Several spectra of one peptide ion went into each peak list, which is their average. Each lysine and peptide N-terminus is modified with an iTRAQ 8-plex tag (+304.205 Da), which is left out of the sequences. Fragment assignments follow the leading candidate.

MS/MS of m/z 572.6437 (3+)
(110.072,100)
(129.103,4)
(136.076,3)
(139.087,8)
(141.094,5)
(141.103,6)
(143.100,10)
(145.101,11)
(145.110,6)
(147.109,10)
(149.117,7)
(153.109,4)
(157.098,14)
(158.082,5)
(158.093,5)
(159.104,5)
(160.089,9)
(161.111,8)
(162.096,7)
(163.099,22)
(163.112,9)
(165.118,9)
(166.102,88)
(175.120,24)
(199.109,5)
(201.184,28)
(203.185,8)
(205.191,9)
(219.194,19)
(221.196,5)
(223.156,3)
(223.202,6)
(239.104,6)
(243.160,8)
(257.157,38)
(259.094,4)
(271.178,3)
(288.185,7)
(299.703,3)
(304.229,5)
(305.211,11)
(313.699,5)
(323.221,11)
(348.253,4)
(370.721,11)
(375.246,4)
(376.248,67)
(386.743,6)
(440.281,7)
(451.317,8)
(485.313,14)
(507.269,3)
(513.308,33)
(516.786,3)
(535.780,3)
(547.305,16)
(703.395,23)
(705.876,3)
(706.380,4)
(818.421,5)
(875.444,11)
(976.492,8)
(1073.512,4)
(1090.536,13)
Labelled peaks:
y1 175.120
y5 547.305
y7 703.395
y8 818.421
y9 875.444
y10 976.492
y11 1090.536
b1 376.248
b2 513.308
b2++ 257.157
b3++ 313.699
b4++ 370.721
b7++ 507.269
b8++ 535.780
y1-NH3 158.093
y2-NH3 271.178
y11-NH3 1073.512
a1 348.253
a2 485.313
GV-CO internal 129.103
GV internal 157.098
imm H 110.072
intact tag 305.211
Candidate peptides: {"AHINTGDGVGMAIR": "99%"}
PTMs: only the fixed ones
Formula: C65[13C]7H122N23[15N]O22S
Theoretical neutral mass: 1714.9091 Da
Intensity explained: 52%
Cleavages seen: 10 of 13
Protein match: Succinate dehydrogenase flavoprotein subunit (sdhA, P0AC41)
Residues: 215-228
Organism: Escherichia coli

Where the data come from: In terms of species, the sample is from Escherichia coli. Fragmentation used: HCD.